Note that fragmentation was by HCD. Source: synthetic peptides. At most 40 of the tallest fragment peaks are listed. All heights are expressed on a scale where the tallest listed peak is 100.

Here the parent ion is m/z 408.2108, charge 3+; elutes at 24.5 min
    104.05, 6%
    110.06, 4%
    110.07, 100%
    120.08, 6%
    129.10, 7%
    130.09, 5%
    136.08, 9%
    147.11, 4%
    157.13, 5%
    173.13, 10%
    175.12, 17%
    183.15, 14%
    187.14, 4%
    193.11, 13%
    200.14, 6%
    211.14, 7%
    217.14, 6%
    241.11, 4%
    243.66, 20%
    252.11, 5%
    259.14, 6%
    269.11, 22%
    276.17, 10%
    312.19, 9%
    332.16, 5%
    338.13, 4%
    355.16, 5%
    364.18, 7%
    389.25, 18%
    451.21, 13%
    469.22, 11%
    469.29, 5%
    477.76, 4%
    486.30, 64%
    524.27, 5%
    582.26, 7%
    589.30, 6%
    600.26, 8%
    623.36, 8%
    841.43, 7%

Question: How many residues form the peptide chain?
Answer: Its length is 10 residues.

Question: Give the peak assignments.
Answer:
104.05  immonium M
110.07  immonium H
175.12  y1
183.15  int PI-CO
211.14  int PI
241.11  a2
243.66  y4 2+
259.14  y2-NH3
269.11  b2
276.17  y2
312.19  y5 2+
332.16  int MIS
364.18  b3-H2O
389.25  y3
451.21  b4-H2O
469.22  b4
477.76  y8 2+
486.30  y4
582.26  b5-H2O
600.26  b5
623.36  y5
841.43  y7

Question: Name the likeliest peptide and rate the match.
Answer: HMISMHPITR [99%]